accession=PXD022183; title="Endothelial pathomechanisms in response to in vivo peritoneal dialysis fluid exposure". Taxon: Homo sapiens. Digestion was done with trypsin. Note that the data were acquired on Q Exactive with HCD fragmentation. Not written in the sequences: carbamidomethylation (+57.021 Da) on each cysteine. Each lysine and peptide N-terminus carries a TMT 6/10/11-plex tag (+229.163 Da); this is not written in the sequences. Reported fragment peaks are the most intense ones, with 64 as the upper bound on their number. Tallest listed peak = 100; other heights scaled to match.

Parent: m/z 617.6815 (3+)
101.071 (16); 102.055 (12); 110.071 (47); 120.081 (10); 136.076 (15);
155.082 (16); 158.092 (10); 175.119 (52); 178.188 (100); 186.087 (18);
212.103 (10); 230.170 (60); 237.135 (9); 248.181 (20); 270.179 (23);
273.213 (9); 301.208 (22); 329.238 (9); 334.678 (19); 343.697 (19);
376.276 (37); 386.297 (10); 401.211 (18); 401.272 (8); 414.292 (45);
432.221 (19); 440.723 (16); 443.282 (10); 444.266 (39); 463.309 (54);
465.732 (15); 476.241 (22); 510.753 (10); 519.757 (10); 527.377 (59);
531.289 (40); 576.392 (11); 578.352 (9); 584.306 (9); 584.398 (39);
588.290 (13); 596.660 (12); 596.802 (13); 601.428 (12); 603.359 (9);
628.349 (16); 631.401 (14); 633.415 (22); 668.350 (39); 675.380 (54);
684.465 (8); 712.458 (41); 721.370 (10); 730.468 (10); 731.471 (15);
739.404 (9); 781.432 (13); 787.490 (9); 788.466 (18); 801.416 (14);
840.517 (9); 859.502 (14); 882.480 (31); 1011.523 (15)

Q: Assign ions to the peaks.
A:
  101.071 immonium Q
  102.055 immonium E
  110.071 immonium H
  158.092 y1-NH3
  175.119 y1
  230.170 tag ion
  273.213 a1
  301.208 b1
  334.678 y5^2
  386.297 a2
  414.292 b2
  432.221 y3
  527.377 b3
  531.289 y4
  584.398 b4
  668.350 y5
  684.465 a5
  712.458 b5
  781.432 y6
  840.517 b6
  882.480 y7
  1011.523 y8

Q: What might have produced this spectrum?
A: AILGQQETLHVQER (prob. 99%)

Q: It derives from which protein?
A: Mitochondrial adenyl nucleotide antiporter SLC25A23 (SLC25A23, Q9BV35), residues 269 to 282.

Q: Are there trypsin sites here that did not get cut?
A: Missed sites: 0.

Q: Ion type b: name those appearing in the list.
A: b1, b2, b3, b4, b5 and b6.

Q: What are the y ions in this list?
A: y1, y3, y4, y5, y6, y7 and y8.